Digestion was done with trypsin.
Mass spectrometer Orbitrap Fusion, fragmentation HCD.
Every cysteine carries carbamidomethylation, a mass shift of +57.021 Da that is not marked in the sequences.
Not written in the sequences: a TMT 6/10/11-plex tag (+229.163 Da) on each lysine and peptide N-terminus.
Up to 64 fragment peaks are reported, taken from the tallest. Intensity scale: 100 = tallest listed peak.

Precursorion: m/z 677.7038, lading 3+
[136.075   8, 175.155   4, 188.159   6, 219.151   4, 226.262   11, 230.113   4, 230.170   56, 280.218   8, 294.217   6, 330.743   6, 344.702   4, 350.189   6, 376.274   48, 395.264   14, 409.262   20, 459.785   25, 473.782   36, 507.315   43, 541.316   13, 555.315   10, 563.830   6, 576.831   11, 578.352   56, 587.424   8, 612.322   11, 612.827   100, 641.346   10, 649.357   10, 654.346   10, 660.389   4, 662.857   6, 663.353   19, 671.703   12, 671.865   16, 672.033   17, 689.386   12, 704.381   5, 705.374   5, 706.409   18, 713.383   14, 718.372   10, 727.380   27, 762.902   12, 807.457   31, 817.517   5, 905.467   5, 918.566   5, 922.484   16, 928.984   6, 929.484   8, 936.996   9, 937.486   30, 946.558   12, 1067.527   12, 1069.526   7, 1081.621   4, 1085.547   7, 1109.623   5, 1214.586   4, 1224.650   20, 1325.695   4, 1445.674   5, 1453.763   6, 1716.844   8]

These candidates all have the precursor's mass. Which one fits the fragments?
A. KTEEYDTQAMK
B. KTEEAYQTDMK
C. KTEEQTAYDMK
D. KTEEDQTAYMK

KTEEYDTQAMK (A).

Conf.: very high, 99%
Explained peaks:
- 136.075: immonium Y
- 230.113: internal TQ
- 230.170: cleaved tag
- 294.217: b1++
- 376.274: y1+
- 409.262: b3++
- 473.782: b4++
- 507.315: y2+
- 555.315: b5++
- 578.352: y3+
- 587.424: b1+
- 612.827: b6++
- 654.346: b7-H2O++
- 663.353: b7++
- 671.703: precursor-H2O+++
- 672.033: precursor-NH3+++
- 689.386: y4-NH3+
- 706.409: y4+
- 718.372: b8-H2O++
- 727.380: b8++
- 762.902: b9++
- 807.457: y5+
- 817.517: b3+
- 918.566: a4+
- 922.484: y6+
- 946.558: b4+
- 1067.527: y7-H2O+
- 1081.621: a5+
- 1085.547: y7+
- 1109.623: b5+
- 1214.586: y8+
- 1224.650: b6+
- 1325.695: b7+
- 1453.763: b8+